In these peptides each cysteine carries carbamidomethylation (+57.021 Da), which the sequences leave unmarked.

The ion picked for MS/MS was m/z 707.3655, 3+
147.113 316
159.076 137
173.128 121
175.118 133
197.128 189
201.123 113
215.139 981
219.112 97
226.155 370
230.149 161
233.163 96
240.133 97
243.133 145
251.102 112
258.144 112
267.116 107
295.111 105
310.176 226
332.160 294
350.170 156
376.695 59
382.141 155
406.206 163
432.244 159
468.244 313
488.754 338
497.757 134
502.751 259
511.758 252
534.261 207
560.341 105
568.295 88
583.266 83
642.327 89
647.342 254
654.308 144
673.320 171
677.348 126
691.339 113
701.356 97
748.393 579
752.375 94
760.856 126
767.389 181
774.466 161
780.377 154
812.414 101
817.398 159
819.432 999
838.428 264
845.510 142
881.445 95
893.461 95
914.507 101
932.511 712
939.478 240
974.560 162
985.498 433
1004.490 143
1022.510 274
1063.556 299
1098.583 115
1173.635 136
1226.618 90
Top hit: EIYERPPHIFALADSAYK (prob. 0.99)
Modified residues: none
Molecular formula: C99H146N24O28
Monoisotopic mass: 2119.0738 Da
Precursor mass error: +0.4 ppm
Bond coverage: 11 of 17
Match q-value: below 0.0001
Protein match: Myosin ID (DPMN_061933, A0A9D4HHM2)
Protein's organism: Dreissena polymorpha
Precursor neutral mass: 2119.075 Da
Stretches of unproven order: E1-I2, Y3-R5, P6-H8, S15-A16
Peak labels: y1 147.113; y2 310.176; y4 468.244; y5 583.266; y6 654.308; y7 767.389; y8 838.428; y9 985.498; y10 1098.583; y16^2+ 939.478; b2 243.133; b5 691.339; b8 1022.510; b8^2+ 511.758; b9^2+ 568.295; b11^2+ 677.348; b8-H2O 1004.490; b8-H2O^2+ 502.751; a2 215.139; precursor-H2O^3+ 701.356

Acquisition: Sample origin: Dreissena polymorpha. Digest: trypsin. The instrument in this experiment was Q Exactive.